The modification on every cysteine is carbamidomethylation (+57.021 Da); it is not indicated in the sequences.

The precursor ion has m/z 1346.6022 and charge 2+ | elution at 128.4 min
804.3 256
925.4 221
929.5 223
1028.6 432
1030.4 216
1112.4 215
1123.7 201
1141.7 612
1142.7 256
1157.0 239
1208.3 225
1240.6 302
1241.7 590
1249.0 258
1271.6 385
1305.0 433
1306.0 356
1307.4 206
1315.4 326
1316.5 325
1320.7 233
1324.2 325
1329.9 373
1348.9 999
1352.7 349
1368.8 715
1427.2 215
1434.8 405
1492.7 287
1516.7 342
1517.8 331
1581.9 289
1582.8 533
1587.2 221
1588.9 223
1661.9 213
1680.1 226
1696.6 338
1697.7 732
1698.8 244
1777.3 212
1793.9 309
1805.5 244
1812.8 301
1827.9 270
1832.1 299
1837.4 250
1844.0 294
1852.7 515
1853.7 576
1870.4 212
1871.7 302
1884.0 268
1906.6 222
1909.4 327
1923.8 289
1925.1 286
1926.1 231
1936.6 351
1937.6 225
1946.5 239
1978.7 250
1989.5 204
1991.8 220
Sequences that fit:
1. TTGSTSFSAGVDNVQVLM(+15.99)ECTEGGTK | 90%
Mods: oxidation on M18; Theoretical neutral mass: 2691.2004 Da; Precursor mass error: -3.9 ppm; Intensity explained: 23%; Bonds covered: 7 of 25; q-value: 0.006; Precursor neutral mass: 2691.190 Da
Fragment ions: 1368.8 is y12, 1141.7 is y10, 1853.7 is y17 isotope, 1852.7 is y17, 1028.6 is y9, 1434.8 is b15-H2O, 1696.6 is y15, 1793.9 is b18-H2O, 1240.6 is y11, 1581.9 is y14, 1142.7 is y10 isotope

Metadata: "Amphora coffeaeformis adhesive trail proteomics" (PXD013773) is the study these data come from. Sample species: Amphora coffeiformis. Adhesive isolated, solubilized with hydroxylamine, Superdex gel filtration for HMW component, optional anhydrous HF deglycosylation; SDS-PAGE, lanes cut into 4-10 slices, in-gel trypsin digestion; nanoLC-MS/MS on LTQ Orbitrap (180 min) or Impact HD QTOF (60 min). Sample details: material: adhesive trail material. Cleavage enzyme: trypsin. Fragment masses are of low resolution, good to about 0.5 m/z.